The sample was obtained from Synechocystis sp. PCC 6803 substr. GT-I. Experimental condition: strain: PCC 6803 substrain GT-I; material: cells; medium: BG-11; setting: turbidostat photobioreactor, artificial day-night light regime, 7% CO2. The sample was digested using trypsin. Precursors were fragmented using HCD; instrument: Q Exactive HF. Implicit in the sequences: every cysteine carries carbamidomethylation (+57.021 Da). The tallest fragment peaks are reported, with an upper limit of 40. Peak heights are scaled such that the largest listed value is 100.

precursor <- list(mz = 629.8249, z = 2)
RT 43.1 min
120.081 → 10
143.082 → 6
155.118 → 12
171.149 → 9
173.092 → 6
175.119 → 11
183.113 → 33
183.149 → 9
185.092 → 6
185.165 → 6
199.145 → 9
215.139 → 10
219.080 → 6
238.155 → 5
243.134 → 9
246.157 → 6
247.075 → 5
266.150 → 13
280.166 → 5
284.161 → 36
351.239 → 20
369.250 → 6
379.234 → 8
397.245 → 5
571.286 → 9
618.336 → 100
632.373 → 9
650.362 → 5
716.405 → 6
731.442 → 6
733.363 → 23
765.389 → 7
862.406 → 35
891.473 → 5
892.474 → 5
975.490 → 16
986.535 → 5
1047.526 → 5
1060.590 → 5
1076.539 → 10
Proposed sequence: [Delta:H(2)C(2)]-VGTLEDPQFAR (0.85)
PTMs: an acetaldehyde adduct on the N-terminus | Explained intensity: 68% | Bond coverage: 7 of 10 | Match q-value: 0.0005 | Precursor neutral mass: 1257.635 Da
Assigned peaks:
y1 175.119
y2 246.157
y5 618.336
y6 733.363
y7 862.406
y8 975.490
y9 1076.539
b2 183.113
b3 284.161
b4 397.245
b3-H2O 266.150
b4-H2O 379.234
a2 155.118
a4 369.250
internal-TL 215.139
internal-LE 243.134
Imm-F 120.081